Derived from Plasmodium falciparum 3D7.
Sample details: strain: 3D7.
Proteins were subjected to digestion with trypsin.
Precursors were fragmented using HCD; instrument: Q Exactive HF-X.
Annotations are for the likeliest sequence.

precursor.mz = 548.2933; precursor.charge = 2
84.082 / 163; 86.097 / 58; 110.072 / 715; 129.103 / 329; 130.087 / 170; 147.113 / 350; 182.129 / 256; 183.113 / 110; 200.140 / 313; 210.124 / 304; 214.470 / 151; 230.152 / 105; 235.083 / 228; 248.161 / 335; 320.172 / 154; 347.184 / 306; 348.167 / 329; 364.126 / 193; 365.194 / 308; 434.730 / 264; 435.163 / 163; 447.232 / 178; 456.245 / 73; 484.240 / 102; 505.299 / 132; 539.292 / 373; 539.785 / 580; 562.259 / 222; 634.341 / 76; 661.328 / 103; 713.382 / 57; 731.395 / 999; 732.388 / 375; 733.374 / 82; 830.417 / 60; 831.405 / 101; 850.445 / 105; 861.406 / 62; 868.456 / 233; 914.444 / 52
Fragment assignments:
147.113  y1+ +K
248.161  y2+ +T
505.299  y5+ +TGV
634.341  y6+ +E
731.395  y7+ +P
868.456  y8+ +H
434.730  y8++
365.194  b3+ +QVH
129.103  y1-H2O+
130.087  y1-NH3+
230.152  y2-H2O+
713.382  y7-H2O+
850.445  y8-H2O+
210.124  b2-H2O+
347.184  b3-H2O+
348.167  b3-NH3+
830.417  b8-H2O+
831.405  b8-NH3+
200.140  a2+
539.292  parent-H2O++
539.785  parent-NH3++
484.240  int. PETGV
84.082  imm K-NH3
110.072  imm H
Top hit: QVHPETGVTK, probability 0.99
PTMs: none
Molecular formula: C47H78N14O16
Calculated mass: 1094.5720 Da
Error: +0.0 ppm
Intensity explained: 73%
Taxon: Plasmodium falciparum
Neutral mass: 1094.572 Da